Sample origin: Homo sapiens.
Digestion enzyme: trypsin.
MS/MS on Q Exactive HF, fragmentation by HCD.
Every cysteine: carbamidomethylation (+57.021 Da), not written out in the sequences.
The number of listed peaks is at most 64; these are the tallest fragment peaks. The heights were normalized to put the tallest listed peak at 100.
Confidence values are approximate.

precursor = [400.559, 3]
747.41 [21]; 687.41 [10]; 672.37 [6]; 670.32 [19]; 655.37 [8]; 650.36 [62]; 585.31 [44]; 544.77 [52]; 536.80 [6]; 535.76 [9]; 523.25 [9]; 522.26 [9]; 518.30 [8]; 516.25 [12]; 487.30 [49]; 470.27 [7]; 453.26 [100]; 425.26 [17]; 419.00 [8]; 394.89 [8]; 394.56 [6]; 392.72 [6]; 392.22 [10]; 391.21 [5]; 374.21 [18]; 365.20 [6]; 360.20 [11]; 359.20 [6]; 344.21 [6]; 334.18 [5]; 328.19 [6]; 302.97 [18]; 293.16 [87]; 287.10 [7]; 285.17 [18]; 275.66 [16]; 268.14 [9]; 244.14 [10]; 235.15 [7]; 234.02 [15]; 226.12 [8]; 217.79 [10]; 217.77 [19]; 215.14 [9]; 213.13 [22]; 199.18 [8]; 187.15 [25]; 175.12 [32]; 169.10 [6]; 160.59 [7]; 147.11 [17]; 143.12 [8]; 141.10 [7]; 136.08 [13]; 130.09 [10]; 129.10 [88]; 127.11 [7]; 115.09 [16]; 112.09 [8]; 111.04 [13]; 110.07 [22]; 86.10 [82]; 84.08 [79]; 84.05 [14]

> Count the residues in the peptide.
Number of residues: 11.

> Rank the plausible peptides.
RQAPPPPPPSR
Confidence in the match: confident, 98%

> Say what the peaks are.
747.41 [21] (y7); 687.41 [10] (?); 672.37 [6] (?); 670.32 [19] (?); 655.37 [8] (?); 650.36 [62] (y6); 585.31 [44] (?); 544.77 [52] (?); 536.80 [6] (?); 535.76 [9] (?); 523.25 [9] (?); 522.26 [9] (?); 518.30 [8] (?); 516.25 [12] (?); 487.30 [49] (?); 470.27 [7] (?); 453.26 [100] (b4); 425.26 [17] (a4); 419.00 [8] (?); 394.89 [8] (precursor-H2O^3 13C); 394.56 [6] (precursor-H2O^3); 392.72 [6] (?); 392.22 [10] (?); 391.21 [5] (?); 374.21 [18] (y7^2); 365.20 [6] (?); 360.20 [11] (?); 359.20 [6] (y3); 344.21 [6] (?); 334.18 [5] (?); 328.19 [6] (?); 302.97 [18] (?); 293.16 [87] (?); 287.10 [7] (?); 285.17 [18] (b2); 275.66 [16] (b5^2); 268.14 [9] (b2-NH3); 244.14 [10] (y2-H2O); 235.15 [7] (?); 234.02 [15] (?); 226.12 [8] (?); 217.79 [10] (?); 217.77 [19] (?); 215.14 [9] (?); 213.13 [22] (?); 199.18 [8] (?); 187.15 [25] (?); 175.12 [32] (y1); 169.10 [6] (?); 160.59 [7] (?); 147.11 [17] (?); 143.12 [8] (?); 141.10 [7] (?); 136.08 [13] (?); 130.09 [10] (?); 129.10 [88] (?); 127.11 [7] (?); 115.09 [16] (?); 112.09 [8] (imm. R-NH3); 111.04 [13] (?); 110.07 [22] (?); 86.10 [82] (?); 84.08 [79] (?); 84.05 [14] (imm. Q-NH3)

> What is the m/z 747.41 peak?
The peak at m/z 747.41 belongs to y7, i.e. the last 7 residues (PPPPPSR), charge 1+.

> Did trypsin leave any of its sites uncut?
1, C-terminal to R1.

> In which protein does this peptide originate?
Actin nucleation-promoting factor WASL (WASL, O00401), residues 274 to 284.

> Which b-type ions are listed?
b2, b4 and b5.